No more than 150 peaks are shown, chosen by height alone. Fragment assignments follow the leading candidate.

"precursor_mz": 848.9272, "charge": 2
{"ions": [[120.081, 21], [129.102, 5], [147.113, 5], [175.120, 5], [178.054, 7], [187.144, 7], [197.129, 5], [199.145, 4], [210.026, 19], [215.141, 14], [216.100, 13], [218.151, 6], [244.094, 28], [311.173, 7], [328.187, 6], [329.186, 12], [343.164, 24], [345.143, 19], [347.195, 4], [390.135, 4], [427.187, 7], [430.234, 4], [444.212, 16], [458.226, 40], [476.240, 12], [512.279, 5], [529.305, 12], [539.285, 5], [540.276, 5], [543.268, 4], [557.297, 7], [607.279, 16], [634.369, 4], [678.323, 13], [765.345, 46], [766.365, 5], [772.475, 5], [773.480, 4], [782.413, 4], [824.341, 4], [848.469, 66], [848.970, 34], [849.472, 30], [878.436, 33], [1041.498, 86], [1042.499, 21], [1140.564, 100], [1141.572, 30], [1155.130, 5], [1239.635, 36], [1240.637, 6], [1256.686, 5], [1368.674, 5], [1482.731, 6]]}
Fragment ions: 1140.564 (y10), 1041.498 (y9), 765.345 (y7), 458.226 (b4), 1239.635 (y11), 878.436 (y8), 1141.572 (y10 M+1), 244.094 (internal-NE), 343.164 (internal-NEV), 1042.499 (y9 M+1), 345.143 (internal-TNE), 607.279 (y5), 444.212 (internal-TNEV), 215.141 (b2), 678.323 (y6), 216.100 (internal-TN), 529.305 (a5), 329.186 (b3), 476.240 (y4), 187.144 (a2), 311.173 (b3-18), 557.297 (b5), 218.151 (y2), 328.187 (internal-EVV), 1240.637 (y11 M+1), 1482.731 (y13), 1368.674 (y12), 147.113 (y1), 540.276 (b5-17), 539.285 (b5-18), 197.129 (b2-18), 129.102 (y1-18), 347.195 (y3), 390.135 (internal-MEE), 199.145 (internal-VV), 430.234 (a4)
Interpretation: LTNEVVYLSAMEEAK (99%)
Elemental formula: C74H121N17O26S; Error: +0.5 ppm; Share of listed intensity explained: 74%; Backbone bonds with an ion: 13 of 14; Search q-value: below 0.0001

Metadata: The digestion used trypsin. Mass spectrometer used: Q Exactive.